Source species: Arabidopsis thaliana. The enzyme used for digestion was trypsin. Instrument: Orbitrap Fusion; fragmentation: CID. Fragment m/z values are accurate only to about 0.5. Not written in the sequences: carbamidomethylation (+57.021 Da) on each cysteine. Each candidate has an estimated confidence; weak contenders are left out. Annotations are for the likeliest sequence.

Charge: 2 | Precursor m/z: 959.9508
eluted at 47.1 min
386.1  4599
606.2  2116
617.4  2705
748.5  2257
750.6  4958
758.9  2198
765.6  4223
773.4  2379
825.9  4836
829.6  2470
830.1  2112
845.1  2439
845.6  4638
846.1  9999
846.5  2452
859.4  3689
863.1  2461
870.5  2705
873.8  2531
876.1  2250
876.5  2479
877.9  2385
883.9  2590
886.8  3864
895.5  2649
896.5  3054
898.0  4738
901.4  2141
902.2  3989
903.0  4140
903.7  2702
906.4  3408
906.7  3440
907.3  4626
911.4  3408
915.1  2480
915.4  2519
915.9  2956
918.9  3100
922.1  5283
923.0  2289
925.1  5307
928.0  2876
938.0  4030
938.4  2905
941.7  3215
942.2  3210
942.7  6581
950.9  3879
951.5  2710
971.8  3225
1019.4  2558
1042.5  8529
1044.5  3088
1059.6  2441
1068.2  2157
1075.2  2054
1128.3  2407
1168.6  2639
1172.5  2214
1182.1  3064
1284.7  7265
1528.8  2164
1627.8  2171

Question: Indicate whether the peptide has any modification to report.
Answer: None.

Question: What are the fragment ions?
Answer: [(617.4, "b5-H2O"), (748.5, "b6"), (859.4, "b7-H2O"), (938.4, "y9-NH3"), (950.9, "parent-H2O++"), (1042.5, "y10"), (1168.6, "b10"), (1284.7, "y12"), (1528.8, "y14"), (1627.8, "y15")]

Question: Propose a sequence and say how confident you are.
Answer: KYVEDLESGFSSDVESK
Est. probability: 99%

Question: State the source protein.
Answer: Protein CASP (CASP, Q9LS42), residues 578 to 594 (not unique: other genes encoding it, 2).

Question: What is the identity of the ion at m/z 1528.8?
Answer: The signal at m/z 1528.8 is annotated y14: the last 14 residues (EDLESGFSSDVESK), charge 1+.

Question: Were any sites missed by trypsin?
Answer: The chain stayed uncut after K1, which makes 1.

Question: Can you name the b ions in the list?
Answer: b6 and b10.